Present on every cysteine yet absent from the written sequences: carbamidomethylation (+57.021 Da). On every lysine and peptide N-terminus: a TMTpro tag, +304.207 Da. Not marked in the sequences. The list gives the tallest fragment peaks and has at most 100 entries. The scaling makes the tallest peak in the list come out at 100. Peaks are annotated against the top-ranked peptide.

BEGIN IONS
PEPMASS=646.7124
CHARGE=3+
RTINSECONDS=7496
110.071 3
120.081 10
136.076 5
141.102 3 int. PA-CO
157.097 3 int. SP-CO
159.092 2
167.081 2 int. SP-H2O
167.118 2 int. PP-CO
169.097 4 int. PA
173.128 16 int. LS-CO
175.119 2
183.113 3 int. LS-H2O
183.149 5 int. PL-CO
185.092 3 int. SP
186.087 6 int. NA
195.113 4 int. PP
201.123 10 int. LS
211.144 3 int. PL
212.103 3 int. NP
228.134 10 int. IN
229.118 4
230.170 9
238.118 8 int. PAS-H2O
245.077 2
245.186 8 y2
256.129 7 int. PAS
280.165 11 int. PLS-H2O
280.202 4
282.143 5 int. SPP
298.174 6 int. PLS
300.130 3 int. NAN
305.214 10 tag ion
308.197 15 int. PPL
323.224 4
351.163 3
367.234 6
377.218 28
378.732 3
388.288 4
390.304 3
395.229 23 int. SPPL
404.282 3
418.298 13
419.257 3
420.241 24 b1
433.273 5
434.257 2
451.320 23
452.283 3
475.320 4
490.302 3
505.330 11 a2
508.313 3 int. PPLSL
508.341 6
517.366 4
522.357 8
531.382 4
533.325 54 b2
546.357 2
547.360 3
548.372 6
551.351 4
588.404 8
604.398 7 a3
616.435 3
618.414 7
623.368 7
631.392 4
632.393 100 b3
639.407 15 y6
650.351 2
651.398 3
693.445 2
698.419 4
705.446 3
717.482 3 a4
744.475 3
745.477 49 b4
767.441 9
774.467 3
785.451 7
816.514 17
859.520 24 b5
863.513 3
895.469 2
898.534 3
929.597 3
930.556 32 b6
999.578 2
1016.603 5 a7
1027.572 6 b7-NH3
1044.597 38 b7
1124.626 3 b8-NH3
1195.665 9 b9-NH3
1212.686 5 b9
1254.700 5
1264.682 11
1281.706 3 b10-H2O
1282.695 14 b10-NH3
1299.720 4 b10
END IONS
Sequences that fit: {"DIVINANPASPPLSLL": "firm"}
PTMs: only the fixed ones
Chemical formula: C82[13C]7H149N19[15N]2O26
Protein: Aminoacyl tRNA synthase complex-interacting multifunctional protein 2 (Aimp2, Q8R010)
Protein's organism: Mus musculus
Observed mass: 1937.115 Da

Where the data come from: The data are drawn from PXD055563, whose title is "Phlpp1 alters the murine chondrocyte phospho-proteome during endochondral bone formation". The sample is from Mus musculus. Experimental condition: material: chondrocytes; extract: total protein (unenriched); fraction: 08. Enzyme used for proteolysis: trypsin. Instrument of acquisition: Orbitrap Fusion Lumos.